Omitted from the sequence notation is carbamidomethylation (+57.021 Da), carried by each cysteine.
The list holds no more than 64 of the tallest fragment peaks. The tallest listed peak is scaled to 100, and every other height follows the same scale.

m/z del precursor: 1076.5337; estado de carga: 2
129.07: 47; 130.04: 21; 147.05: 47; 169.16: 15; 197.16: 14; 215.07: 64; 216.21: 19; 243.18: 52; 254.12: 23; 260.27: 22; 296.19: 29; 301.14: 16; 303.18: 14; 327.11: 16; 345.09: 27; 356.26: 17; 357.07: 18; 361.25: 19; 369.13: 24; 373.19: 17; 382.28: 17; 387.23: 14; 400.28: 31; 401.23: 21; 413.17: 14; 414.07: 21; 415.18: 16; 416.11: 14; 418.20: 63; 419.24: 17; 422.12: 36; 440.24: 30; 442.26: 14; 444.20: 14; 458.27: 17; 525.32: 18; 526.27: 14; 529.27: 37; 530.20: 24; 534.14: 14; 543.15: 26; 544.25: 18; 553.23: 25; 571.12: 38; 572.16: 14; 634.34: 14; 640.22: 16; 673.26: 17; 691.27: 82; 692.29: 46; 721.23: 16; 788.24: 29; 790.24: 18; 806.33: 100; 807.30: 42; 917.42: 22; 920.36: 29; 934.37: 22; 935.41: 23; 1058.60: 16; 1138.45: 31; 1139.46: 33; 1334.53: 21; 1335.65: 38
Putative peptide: ELASGLSCPVGFKN[+0.9840]GTDGTIK - highly likely, 95%
Modifications: deamidation on N14
Elemental formula: C92H150N24O33S
Mass error: +0.5 ppm
Matched intensity: 56%
Backbone bonds with an ion: 13 of 20
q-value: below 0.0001
Precursor neutral mass: 2151.053 Da
Identified fragments:
y1-H2O 129.07
y1 147.05
a2 215.07
b2 243.18
y2 260.27
b3-H2O 296.19
y3 361.25
a4 373.19
y4 418.20
y4 isotope 419.24
b5-H2O 440.24
b5 458.27
b6-H2O 553.23
b6 571.12
b6 isotope 572.16
y6 634.34
b7-H2O 640.22
y7-H2O 673.26
y7 691.27
y7 isotope 692.29
y8-H2O 788.24
a8 790.24
y8 806.33
y8 isotope 807.30
y9-NH3 917.42
y9 934.37
y11 1138.45
y13 1334.53

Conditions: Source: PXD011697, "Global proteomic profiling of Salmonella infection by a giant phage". Species of origin: Salmonella phage SPN3US. Sample conditions: material: cells; medium: M9CA medium with glucose. Enzymatic digestion was performed using trypsin. Instrument of acquisition: Orbitrap Fusion Lumos. Fragment masses are of low resolution, good to about 0.5 m/z.